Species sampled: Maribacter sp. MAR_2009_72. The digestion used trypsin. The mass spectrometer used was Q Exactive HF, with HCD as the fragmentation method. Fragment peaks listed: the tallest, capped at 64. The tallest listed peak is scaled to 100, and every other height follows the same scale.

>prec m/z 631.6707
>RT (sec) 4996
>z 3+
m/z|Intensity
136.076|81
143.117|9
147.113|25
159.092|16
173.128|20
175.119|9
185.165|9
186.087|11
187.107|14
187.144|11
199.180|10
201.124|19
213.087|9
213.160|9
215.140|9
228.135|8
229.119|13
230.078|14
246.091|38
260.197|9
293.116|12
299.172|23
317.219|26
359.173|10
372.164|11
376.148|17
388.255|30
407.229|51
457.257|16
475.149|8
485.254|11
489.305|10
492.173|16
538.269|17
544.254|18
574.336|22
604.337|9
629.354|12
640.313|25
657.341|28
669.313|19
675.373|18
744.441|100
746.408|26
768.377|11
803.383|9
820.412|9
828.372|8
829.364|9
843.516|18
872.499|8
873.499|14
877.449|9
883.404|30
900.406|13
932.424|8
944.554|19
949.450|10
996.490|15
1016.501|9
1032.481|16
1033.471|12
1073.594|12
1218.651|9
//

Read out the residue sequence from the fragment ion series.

Taking the precursor at m/z 631.6707 with its charge of 3+, we get a neutral mass of 1891.990 Da.

From the C-terminus, the y series, with water plus one proton (19.018) as its origin:
y1 147.113: +128.095 = K
y2 260.197: +113.084 = L/I
y3 317.219: +57.022 = G
y4 388.255: +71.036 = A
y5 574.336: +186.081 = W
y7 744.441: +170.105 = a gap that may be A + V, or G + L/I (this step gives no order)
y8 843.516: +99.075 = V
y9 944.554: +101.038 = T
y10 1073.594: +129.040 = E
End of the y ladder to MH+: 819.40 = a gap that this step does not resolve

Reading the b ions from the N-terminus, with a proton (1.007) as the start:
b2 246.091: +245.084 = a gap that may be M + N (this step gives no order)
b3 359.173: +113.082 = L/I
b5 544.254: +185.081 = a gap that may be A + N, or G + Q (this step gives no order)
b6 657.341: +113.087 = L/I
b7 820.412: +163.071 = Y
b8 949.450: +129.038 = E

From these steps alone: (245.084 Da)L(185.081 Da)LYETV(170.105 Da)WAGLK. Mass does not tell L from I, so L stands for either.

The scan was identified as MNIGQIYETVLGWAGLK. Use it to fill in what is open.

MN accounts for the 245.084 gap (calc. 245.083).
GQ accounts for the 185.081 gap (calc. 185.080).
LG accounts for the 170.105 gap (calc. 170.106).
The whole peptide comes to 1891.987 Da, against 1891.990 measured.

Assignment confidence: almost certain
Peak labels: 147.113: y1 +K, 260.197: y2 +L, 317.219: y3 +G, 388.255: y4 +A, 574.336: y5 +W, 744.441: y7 +LG, 843.516: y8 +V, 944.554: y9 +T, 1073.594: y10 +E, 675.373: y12^2+ +IY, 246.091: b2 +MN, 359.173: b3 +I, 544.254: b5 +GQ, 657.341: b6 +I, 820.412: b7 +Y, 949.450: b8 +E, 1218.651: y11-H2O, 640.313: b6-NH3, 803.383: b7-NH3, 932.424: b8-NH3, 1032.481: b9-H2O, 1033.471: b9-NH3, 173.128: int. TV-CO, 185.165: int. VL-CO, 186.087: int. GQ, 201.124: int. TV, 213.160: int. VL, 228.135: int. NI, 293.116: int. YE, 299.172: int. IGQ, 372.164: int. GWAG, 136.076: imm Y, 159.092: imm W